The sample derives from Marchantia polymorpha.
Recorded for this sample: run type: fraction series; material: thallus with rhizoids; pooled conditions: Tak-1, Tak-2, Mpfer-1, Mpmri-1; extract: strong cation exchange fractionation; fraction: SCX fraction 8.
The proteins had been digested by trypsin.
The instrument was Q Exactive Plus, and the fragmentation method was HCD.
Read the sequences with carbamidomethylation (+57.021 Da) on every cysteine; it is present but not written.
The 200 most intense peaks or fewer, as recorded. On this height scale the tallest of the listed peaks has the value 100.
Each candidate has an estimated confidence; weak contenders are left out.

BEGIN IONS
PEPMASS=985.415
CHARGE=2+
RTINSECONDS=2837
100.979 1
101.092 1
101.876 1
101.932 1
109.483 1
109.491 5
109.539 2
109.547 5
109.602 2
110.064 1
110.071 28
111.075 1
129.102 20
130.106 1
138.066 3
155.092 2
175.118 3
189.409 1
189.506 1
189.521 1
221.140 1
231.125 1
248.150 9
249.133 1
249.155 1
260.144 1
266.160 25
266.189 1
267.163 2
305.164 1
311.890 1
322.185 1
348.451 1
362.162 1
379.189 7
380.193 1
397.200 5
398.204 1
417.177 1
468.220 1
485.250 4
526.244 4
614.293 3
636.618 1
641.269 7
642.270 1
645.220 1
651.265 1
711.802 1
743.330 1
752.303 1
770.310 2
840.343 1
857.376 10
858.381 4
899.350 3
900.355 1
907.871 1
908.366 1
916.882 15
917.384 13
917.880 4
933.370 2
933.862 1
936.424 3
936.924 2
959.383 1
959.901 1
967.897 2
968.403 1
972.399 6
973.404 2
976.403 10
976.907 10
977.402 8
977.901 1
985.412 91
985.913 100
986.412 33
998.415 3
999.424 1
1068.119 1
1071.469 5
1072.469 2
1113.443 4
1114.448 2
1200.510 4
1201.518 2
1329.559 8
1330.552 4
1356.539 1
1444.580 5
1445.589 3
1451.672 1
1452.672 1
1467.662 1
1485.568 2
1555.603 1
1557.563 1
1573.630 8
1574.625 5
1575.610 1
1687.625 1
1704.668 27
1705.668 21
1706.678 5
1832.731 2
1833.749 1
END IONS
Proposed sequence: HKMEDEEVDNEEYFR
Confidence: high, 99%
Also possible: none found
Mods: none | Chemical formula: C83H120N22O32S | Calculated monoisotopic mass: 1968.8160 Da | Bond coverage: 14 of 14 | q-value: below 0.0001 | Protein's organism: Marchantia polymorpha
Assignments:
110.071 imm(H)
111.075 imm(H) iso1
175.118 y_1
248.150 b_2-H2O
249.133 b_2-NH3
249.155 b_2-H2O iso1
260.144 internal KM
266.160 b_2
267.163 b_2 iso1
305.164 y_2-NH3
322.185 y_2
379.189 b_3-H2O
380.193 b_3-H2O iso1
397.200 b_3
398.204 b_3 iso1
468.220 y_3-NH3
485.250 y_3
526.244 b_4
614.293 y_4
641.269 b_5
642.270 b_5 iso1
743.330 y_5
752.303 b_6-H2O
770.310 b_6
840.343 y_6-NH3
857.376 y_6
858.381 y_6 iso1
899.350 b_7
900.355 b_7 iso1
907.871 y_14-H2O++
908.366 y_14-H2O++ iso1
916.882 y_14++
917.384 y_14++ iso1
917.880 y_14++ iso2
972.399 y_7
973.404 y_7 iso1
976.403 parent-H2O++
976.907 parent-H2O++ iso1
977.402 parent-H2O++ iso2
977.901 parent-H2O++ iso3
985.412 parent++
985.913 parent++ iso1
986.412 parent++ iso2
998.415 b_8
999.424 b_8 iso1
1071.469 y_8
1072.469 y_8 iso1
1113.443 b_9
1114.448 b_9 iso1
1200.510 y_9
1201.518 y_9 iso1
1329.559 y_10
1330.552 y_10 iso1
1356.539 b_11
1444.580 y_11
1445.589 y_11 iso1
1485.568 b_12
1555.603 y_12-H2O
1573.630 y_12
1574.625 y_12 iso1
1687.625 y_13-NH3
1704.668 y_13
1705.668 y_13 iso1
1706.678 y_13 iso2
1832.731 y_14
1833.749 y_14 iso1